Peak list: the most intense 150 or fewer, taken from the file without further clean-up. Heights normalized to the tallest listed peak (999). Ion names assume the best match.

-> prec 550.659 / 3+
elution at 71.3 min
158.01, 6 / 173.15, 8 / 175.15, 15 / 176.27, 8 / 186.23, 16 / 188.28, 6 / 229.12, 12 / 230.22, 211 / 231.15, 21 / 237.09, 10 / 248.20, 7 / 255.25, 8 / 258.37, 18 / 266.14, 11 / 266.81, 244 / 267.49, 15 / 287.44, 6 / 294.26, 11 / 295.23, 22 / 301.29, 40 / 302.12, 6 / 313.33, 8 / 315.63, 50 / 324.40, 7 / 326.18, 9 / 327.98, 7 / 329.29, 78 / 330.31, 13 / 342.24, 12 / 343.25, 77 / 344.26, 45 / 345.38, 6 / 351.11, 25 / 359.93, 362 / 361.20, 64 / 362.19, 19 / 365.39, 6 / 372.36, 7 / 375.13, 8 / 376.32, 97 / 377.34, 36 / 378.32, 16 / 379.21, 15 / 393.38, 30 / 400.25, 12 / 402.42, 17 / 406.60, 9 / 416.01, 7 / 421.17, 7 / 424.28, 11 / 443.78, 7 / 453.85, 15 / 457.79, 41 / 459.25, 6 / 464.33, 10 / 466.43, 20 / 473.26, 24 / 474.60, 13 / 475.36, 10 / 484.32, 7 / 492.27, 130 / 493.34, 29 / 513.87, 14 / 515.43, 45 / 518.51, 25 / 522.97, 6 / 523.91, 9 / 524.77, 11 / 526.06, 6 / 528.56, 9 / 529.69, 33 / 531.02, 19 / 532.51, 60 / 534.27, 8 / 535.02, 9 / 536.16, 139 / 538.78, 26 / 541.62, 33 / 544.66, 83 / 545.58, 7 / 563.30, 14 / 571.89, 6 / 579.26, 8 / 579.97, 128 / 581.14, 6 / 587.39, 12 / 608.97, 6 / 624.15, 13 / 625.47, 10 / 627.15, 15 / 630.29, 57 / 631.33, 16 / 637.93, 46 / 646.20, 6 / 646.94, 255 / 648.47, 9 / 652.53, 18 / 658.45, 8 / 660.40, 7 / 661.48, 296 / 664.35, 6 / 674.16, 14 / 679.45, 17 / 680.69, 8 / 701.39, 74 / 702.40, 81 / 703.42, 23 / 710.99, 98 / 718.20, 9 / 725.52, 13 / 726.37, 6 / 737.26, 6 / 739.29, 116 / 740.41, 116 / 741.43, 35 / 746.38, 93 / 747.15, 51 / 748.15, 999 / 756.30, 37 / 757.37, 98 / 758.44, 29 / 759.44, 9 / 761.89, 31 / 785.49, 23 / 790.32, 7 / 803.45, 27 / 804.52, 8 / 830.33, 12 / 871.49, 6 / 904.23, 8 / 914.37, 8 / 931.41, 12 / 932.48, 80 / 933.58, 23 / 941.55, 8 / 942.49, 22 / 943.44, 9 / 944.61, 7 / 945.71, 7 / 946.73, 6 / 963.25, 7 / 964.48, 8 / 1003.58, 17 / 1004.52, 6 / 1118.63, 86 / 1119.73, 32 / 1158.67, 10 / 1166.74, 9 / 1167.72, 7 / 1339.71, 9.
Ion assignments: 376.32 = y1 +K[TMT6plex], 532.51 = y2 +R, 266.81 = y2++, 359.93 = y4++ +AD, 579.97 = y8++, 661.48 = y9++ +Y, 329.29 = b1 +[TMT6plex]-V, 492.27 = b2 +Y, 702.40 = b4 +PL, 803.45 = b5 +T, 932.48 = b6 +E, 1118.63 = b8 +AD, 637.93 = b9++ +R, 515.43 = y2-NH3, 630.29 = y3-NH3, 701.39 = y4-NH3, 785.49 = b5-H2O, 393.38 = b5-H2O++, 457.79 = b6-H2O++, 301.29 = a1, 544.66 = precursor-H2O+++, 631.33 = y3-NH3 M+1, 703.42 = b4 M+1, 804.52 = b5 M+1, 933.58 = b6 M+1, 1119.73 = b8 M+1
First choice: [TMT6plex]-VYPLTEADRK[TMT6plex] (very high, 99%)
Modifications: a TMT 6/10/11-plex tag on the N-terminus and a TMT 6/10/11-plex tag on K10; Explained intensity: 37%; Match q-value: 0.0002; Organism: Paratrimastix pyriformis; Observed mass: 1648.955 Da; Residues the ladder does not order: P3-L4, A7-D8

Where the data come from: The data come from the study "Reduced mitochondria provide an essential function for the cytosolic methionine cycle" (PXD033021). Taxonomy: Paratrimastix pyriformis. Experimental condition: material: cells; tmt channels: differential centrifugation subcellular fractions (LOPIT). enzyme=trypsin. Mass spectrometer Orbitrap Fusion, fragmentation CID. The fragment scans are low resolution (about ±0.5 m/z).